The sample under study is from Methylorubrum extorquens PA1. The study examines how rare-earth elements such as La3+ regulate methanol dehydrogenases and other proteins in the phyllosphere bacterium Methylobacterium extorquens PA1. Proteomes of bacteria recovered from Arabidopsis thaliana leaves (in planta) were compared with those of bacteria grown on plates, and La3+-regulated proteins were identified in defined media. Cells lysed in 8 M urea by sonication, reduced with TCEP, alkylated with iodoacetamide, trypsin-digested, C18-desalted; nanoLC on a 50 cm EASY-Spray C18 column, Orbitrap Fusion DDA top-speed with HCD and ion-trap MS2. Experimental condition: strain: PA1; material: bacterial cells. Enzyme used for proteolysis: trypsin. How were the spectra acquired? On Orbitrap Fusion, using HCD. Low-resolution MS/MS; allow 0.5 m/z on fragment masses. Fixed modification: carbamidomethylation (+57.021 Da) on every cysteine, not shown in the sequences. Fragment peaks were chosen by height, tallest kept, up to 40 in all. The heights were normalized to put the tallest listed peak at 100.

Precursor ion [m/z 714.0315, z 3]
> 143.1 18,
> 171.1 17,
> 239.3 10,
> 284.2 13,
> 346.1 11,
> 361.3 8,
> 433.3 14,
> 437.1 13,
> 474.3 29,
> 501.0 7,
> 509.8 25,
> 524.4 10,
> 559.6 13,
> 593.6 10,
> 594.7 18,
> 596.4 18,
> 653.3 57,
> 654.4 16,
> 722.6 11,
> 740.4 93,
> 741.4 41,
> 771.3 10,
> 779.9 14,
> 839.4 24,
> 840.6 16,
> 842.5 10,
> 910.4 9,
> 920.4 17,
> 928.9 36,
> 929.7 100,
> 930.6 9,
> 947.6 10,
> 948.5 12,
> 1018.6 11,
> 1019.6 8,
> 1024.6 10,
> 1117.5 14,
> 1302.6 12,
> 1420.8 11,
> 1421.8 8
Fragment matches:
346.1  y4+
433.3  y5+
596.4  y6+
653.3  y7+
740.4  y8+
839.4  y9+
910.4  y10+
1024.6  y11+
1420.8  y15+
779.9  y16++
928.9  y19++
171.1  b2+
284.2  b3+
143.1  a2+
654.4  y7+ isotope
741.4  y8+ isotope
840.6  y9+ isotope
1421.8  y15+ isotope
Rank 1: GLIPSDHPVSINAVSGYSGGGR
Reliability: 0.99
Modifications: none | Elemental formula: C92H146N28O31 | Calculated mass: 2139.0709 Da | Error: +0.8 ppm | Bonds covered: 12 of 21 | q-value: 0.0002 | Species: Methylorubrum extorquens